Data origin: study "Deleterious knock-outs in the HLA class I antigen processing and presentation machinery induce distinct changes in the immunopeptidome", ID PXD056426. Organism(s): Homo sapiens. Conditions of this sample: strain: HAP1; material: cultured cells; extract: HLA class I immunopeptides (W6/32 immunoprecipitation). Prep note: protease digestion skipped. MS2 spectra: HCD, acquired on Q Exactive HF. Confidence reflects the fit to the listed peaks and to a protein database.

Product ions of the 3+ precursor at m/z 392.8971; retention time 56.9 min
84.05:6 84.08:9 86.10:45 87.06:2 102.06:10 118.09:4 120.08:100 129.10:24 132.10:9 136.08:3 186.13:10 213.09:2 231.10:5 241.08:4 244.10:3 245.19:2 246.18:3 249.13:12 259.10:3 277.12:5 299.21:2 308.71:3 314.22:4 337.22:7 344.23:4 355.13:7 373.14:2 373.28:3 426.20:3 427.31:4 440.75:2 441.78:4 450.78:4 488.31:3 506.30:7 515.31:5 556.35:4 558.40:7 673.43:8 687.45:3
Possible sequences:
#1 FEENVGKKLL (99%)
Modified residues: none
Formula: C54H89N13O16
Monoisotopic mass: 1175.6550 Da
Precursor mass error: +12.3 ppm
Bonds covered: 6 of 9
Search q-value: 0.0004
Source protein: Metal transporter CNNM1 (CNNM1, Q9NRU3)
Protein positions: 913-922
Protein's organism: Homo sapiens
Observed mass: 1175.669 Da
Stretches of unproven order: E3-V5, G6-K7
Interpreted peaks: 84.05 -> Imm-E-H2O, 84.08 -> Imm-K-NH3, 86.10 -> Imm-L/I, 87.06 -> Imm-N, 102.06 -> Imm-E, 120.08 -> Imm-F, 132.10 -> y1, 186.13 -> int GK, 231.10 -> int EE-CO, 241.08 -> int EE-H2O, 244.10 -> int EN, 245.19 -> y2, 249.13 -> a2, 259.10 -> int EE, 277.12 -> b2, 314.22 -> int GKK, 355.13 -> int EEN-H2O, 373.14 -> int EEN, 373.28 -> y3, 427.31 -> int GKKL, 441.78 -> y8-H2O²⁺, 450.78 -> y8²⁺, 506.30 -> y9-H2O²⁺, 515.31 -> y9²⁺, 558.40 -> y5